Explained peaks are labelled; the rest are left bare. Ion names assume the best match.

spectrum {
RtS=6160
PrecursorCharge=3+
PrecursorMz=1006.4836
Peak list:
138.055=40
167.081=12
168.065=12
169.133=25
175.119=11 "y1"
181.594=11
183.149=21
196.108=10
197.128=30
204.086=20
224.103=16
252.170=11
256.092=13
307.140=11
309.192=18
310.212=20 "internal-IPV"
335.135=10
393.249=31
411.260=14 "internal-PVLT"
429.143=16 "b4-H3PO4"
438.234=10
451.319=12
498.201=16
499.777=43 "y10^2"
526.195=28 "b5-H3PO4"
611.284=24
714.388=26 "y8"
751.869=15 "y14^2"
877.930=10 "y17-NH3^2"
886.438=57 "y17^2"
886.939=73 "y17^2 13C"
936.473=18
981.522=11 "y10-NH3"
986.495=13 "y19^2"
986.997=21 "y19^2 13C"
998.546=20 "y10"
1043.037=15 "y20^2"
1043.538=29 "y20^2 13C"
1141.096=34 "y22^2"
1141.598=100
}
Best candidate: (ac)-MEGS(ph)PIPVLTVPTAPYEDQRPTGGGGLR
Estimated probability: 0.90
Other candidates: none close
PTMs: acetylation on the N-terminus and phosphorylation on S4 | Share of listed intensity explained: 49% | Cleavages seen: 8 of 27 | Stretches of unproven order: M1-I6, P7-V8, T10-V11, P12-A14, P15-D18, Q19-R20, P21-L27

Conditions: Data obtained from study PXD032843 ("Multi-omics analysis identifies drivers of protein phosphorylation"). Organism of origin: Mus musculus. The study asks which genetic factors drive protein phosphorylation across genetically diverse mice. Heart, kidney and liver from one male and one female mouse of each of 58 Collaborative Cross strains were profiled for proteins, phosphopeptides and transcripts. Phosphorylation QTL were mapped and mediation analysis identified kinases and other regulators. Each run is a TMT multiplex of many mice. Conditions of this sample: strain: Collaborative Cross strains (mixed in multiplex); material: heart; treatment: fasted 6 hours; extract: Fe-NTA phosphopeptide enrichment; multiplexed samples: male and female mice of 58 Collaborative Cross strains plus pooled reference. Protease for the digest: trypsin. Note that fragmentation was by HCD.